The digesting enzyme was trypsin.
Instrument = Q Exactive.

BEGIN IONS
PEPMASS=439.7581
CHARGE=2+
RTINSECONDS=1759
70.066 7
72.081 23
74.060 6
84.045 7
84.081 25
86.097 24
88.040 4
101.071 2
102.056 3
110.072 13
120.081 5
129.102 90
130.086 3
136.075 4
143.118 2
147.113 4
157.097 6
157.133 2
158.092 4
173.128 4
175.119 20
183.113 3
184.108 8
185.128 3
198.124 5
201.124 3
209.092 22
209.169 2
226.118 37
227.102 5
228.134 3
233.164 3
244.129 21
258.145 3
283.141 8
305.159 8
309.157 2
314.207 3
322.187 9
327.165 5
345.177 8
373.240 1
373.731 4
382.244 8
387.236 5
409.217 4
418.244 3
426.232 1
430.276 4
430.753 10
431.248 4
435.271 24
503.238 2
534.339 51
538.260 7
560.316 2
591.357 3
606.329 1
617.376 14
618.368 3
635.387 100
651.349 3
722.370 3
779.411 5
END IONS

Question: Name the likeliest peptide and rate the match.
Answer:
1. DKTVIFR [very strong, 99%]

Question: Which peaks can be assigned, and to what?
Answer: 175.119 -> y1 +R, 322.187 -> y2 +F, 435.271 -> y3 +I, 534.339 -> y4 +V, 635.387 -> y5 +T, 382.244 -> y6++ +K, 244.129 -> b2 +DK, 345.177 -> b3 +T, 158.092 -> y1-NH3, 305.159 -> y2-NH3, 418.244 -> y3-NH3, 617.376 -> y5-H2O, 373.240 -> y6-H2O++, 373.731 -> y6-NH3++, 226.118 -> b2-H2O, 227.102 -> b2-NH3, 327.165 -> b3-H2O, 426.232 -> b4-H2O, 88.040 -> a1, 430.753 -> prec-H2O++, 431.248 -> prec-NH3++, 173.128 -> TV-CO internal, 183.113 -> TV-H2O internal, 201.124 -> TV internal, 314.207 -> TVI internal, 72.081 -> immonium V, 74.060 -> immonium T, 84.081 -> immonium K-NH3, 86.097 -> immonium L/I, 120.081 -> immonium F
Apparently also in the isolation window: VGAIEYAR, charge 2, m/z 439.74; its peaks: 157.097 -> b2, 228.134 -> b3, 409.217 -> y3, 538.260 -> y4, 651.349 -> y5